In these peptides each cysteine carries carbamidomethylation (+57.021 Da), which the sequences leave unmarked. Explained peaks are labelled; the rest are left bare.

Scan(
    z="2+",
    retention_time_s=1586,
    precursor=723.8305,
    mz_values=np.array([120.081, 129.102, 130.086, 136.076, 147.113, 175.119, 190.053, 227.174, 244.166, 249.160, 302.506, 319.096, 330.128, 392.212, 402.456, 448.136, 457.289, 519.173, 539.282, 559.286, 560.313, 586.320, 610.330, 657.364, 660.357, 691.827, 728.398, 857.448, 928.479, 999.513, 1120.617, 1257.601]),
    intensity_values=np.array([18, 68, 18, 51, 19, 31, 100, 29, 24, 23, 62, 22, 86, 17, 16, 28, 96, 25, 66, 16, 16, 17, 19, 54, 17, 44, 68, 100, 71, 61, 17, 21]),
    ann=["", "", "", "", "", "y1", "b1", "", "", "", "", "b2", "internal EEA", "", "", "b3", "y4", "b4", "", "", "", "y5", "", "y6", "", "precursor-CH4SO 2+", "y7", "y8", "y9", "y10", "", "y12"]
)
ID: [Acetyl]-M[Oxidation]EEAAEAAEPGKR (prob. 0.99)
Chemical formula: C58H95N17O24S | Monoisotopic mass: 1445.6457 Da | Backbone bonds with an ion: 10 of 12 | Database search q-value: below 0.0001

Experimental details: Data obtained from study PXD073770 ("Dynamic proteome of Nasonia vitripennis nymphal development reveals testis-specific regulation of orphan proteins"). Source organism: Nasonia vitripennis. The proteins were cleaved with trypsin. Instrument = Q Exactive HF.